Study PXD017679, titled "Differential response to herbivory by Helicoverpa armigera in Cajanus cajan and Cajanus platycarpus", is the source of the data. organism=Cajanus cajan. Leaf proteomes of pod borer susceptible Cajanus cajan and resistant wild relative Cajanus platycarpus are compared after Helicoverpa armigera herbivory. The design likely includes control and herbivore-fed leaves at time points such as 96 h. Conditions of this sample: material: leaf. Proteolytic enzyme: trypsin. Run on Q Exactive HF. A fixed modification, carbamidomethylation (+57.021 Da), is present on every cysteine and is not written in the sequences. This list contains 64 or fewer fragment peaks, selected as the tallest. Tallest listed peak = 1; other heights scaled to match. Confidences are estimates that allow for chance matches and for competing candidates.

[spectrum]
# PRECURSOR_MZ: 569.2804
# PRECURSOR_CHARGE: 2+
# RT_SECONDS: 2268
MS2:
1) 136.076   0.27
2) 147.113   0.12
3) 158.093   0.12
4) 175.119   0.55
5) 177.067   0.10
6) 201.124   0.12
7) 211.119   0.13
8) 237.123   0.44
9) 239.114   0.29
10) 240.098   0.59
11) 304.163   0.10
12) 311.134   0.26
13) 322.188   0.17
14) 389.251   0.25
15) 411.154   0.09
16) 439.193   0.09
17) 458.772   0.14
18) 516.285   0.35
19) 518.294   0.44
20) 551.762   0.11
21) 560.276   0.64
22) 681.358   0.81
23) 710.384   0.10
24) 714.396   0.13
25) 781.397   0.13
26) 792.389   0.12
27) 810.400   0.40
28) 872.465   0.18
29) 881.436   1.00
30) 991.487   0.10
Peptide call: QQAEYELTR
Conf.: 99%
Modifications: none
Bonds covered: 6 of 8
Protein: START domain-containing protein (KK1_032156, A0A151RUS7)
Order not shown by the fragments: L7-T8
Peaks accounted for: immonium Y 136.076, y1-NH3 158.093, y1 175.119, b2-H2O 239.114, b2-NH3 240.098, b3-NH3 311.134, y3 389.251, b4-H2O 439.193, y4 518.294, precursor-H2O^2+ 560.276, y5 681.358, y6-H2O 792.389, y6 810.400, y7 881.436, y8-H2O 991.487